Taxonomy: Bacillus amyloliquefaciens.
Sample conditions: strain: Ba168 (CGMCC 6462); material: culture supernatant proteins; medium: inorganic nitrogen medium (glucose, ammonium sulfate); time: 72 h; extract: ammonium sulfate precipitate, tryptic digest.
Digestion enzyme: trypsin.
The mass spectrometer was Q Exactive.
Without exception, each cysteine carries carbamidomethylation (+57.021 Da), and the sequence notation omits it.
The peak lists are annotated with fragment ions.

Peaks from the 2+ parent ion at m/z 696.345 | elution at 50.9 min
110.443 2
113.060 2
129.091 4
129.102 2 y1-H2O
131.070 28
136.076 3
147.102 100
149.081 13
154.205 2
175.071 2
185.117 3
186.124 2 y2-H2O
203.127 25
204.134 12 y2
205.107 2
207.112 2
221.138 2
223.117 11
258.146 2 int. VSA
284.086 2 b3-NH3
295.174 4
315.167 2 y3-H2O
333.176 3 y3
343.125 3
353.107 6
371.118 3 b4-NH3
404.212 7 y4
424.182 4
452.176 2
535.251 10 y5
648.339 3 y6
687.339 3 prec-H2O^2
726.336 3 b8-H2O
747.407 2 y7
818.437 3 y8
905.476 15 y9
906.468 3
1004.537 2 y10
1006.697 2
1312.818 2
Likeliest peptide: QGDSVSAVIMAEGK
Confidence: 0.99
Also possible: n/a
PTMs: none; Elemental formula: C57H98N16O22S; Backbone bonds with an ion: 9 of 13; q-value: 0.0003